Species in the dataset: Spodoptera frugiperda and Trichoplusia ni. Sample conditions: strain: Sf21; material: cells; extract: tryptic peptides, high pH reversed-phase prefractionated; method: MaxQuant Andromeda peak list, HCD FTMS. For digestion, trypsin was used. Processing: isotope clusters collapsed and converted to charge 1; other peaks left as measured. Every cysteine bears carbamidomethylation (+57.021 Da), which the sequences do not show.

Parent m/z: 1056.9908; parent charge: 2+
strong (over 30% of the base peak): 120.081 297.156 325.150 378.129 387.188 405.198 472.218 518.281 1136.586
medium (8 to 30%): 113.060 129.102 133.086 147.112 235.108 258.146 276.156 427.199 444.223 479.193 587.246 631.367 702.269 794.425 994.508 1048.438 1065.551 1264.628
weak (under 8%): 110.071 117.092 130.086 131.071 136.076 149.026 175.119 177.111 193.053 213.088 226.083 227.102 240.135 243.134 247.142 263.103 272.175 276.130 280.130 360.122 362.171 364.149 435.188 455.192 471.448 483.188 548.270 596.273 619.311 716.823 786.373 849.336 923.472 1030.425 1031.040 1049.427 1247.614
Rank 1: (pyro)-QNVFDDFQAAAEYLIEEK
Probability correct: 99%
PTMs: cyclisation to pyroglutamate on the N-terminus
Molecular formula: C96H137N21O33
Error: -0.8 ppm
Explained intensity: 85%
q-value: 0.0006
Observed mass: 2111.967 Da
Stretches of unproven order: Q1-N2
Ions assigned:
120.081: imm(F)
129.102: y1-H2O
130.086: y1-NH3
136.076: imm(Y)
147.112: y1
226.083: b2
235.108: int FD-CO
243.134: int IE
247.142: int VF
258.146: y2-H2O
263.103: int FD
276.130: int FQ
276.156: y2
297.156: a3
325.150: b3
362.171: int VFD
364.149: int AEY
378.129: int FDD
387.188: y3-H2O
405.198: y3
435.188: int AAEY
444.223: a4
455.192: b4-NH3
472.218: b4
518.281: y4
587.246: b5
631.367: y5
702.269: b6
794.425: y6
849.336: b7
923.472: y7
994.508: y8
1030.425: b9-H2O
1048.438: b9
1049.427: b9 isotope
1065.551: y9
1136.586: y10
1247.614: y11-NH3
1264.628: y11